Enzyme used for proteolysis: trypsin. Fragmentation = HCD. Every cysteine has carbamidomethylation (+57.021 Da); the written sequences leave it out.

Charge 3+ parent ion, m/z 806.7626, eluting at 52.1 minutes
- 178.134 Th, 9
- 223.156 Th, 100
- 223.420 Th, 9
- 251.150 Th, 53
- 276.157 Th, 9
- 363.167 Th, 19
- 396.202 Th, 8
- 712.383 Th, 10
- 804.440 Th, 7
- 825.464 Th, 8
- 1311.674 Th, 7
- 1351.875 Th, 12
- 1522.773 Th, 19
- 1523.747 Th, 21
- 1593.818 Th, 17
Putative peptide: HIYAQVIAPNGSEVLVAASTVEK with a sodium ion in place of a proton (+21.982 Da); the site is not settled (confidence 40%); alternatively something else (confidence 60%)
Precursor neutral mass: 2417.266 Da
Explained peaks: 223.16 [a2]; 251.15 [b2]; 276.16 [y2]; 363.17 [YAQ internal]; 396.20 [b3-H2O]; 712.38 [b6]; 804.44 [y8]; 825.46 [b7]; 1311.67 [y13]; 1522.77 [y15]; 1593.82 [y16]